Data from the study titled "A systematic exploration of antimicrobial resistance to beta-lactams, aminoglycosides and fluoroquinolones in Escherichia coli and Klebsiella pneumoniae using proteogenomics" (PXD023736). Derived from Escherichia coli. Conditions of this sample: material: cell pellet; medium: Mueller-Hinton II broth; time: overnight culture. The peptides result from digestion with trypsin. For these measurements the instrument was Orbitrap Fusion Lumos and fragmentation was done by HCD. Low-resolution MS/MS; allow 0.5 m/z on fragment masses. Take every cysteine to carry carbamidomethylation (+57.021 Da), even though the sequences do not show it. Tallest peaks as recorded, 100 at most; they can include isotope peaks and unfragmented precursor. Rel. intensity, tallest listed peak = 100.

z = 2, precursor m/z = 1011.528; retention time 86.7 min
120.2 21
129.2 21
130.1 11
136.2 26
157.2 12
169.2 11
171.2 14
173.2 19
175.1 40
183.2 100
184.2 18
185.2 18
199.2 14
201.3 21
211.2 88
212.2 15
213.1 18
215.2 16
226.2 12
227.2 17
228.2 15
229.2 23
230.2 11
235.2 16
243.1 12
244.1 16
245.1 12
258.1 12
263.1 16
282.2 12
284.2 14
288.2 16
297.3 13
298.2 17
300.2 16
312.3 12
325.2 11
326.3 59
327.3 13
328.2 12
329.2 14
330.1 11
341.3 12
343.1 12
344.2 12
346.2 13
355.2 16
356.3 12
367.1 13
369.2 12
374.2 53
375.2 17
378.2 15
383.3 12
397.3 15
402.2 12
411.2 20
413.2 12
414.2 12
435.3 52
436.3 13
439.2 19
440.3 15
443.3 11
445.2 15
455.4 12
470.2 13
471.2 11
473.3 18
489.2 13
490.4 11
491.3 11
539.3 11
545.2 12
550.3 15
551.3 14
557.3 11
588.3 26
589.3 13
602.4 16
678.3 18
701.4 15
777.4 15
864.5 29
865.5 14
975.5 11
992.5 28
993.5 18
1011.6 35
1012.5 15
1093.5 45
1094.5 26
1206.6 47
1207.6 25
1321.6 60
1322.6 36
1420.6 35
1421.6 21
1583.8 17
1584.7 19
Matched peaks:
b2-H2O	211.2
y11	1321.6
b3	326.3
y3	435.3
y10	1206.6
y9	1093.5
y1	175.1
y11 M+1	1322.6
y12	1420.6
y7	864.5
y8	992.5
y9 M+1	1094.5
imm(Y)	136.2
y10 M+1	1207.6
b2	229.2
y12 M+1	1421.6
imm(F)	120.2
a4	411.2
b4	439.2
y13 M+1	1584.7
y5	678.3
y8 M+1	993.5
y13	1583.8
a3	298.2
b5	602.4
y2	288.2
y4	550.3
y6	777.4
b6	701.4
y7 M+1	865.5
y3 M+1	436.3
y1-H2O	157.2
y8-NH3	975.5
Candidate peptides:
  LDPIYVDLTQSVQDFLR	99%
Formula: C92H144N22O29; Calculated mass: 2021.0470 Da; Bond coverage: 15 of 16; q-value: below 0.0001; Organism: Escherichia coli; Precursor neutral mass: 2021.041 Da; Stretches of unproven order: L1-D2